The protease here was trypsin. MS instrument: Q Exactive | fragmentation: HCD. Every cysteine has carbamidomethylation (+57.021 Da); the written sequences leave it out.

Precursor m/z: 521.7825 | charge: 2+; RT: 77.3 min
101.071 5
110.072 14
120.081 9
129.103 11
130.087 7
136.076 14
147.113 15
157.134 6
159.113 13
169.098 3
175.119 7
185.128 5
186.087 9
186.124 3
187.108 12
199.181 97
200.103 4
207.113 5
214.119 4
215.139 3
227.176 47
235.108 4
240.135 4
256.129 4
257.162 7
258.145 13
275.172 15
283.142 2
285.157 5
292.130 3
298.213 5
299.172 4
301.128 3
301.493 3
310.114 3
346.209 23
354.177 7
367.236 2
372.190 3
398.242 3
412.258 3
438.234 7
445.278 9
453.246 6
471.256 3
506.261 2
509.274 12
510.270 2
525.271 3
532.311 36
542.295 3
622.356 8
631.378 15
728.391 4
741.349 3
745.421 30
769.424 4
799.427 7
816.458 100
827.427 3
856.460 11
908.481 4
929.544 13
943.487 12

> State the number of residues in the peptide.
Number of residues: 9.

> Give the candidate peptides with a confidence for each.
VSSFIAYQK [secure]

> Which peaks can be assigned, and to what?
  147.113 y1
  275.172 y2
  438.234 y3
  509.274 y4
  622.356 y5
  769.424 y6
  856.460 y7
  943.487 y8
  187.108 b2
  129.103 y1-H2O
  130.087 y1-NH3
  257.162 y2-H2O
  258.145 y2-NH3
  169.098 b2-H2O
  256.129 b3-H2O
  159.113 a2
  101.071 immonium Q
  120.081 immonium F
  136.076 immonium Y

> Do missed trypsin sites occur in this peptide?
Missed sites: 0.

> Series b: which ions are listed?
b2.

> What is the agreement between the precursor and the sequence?
That is an error of +0.9 ppm, since the calculated m/z is 521.7820.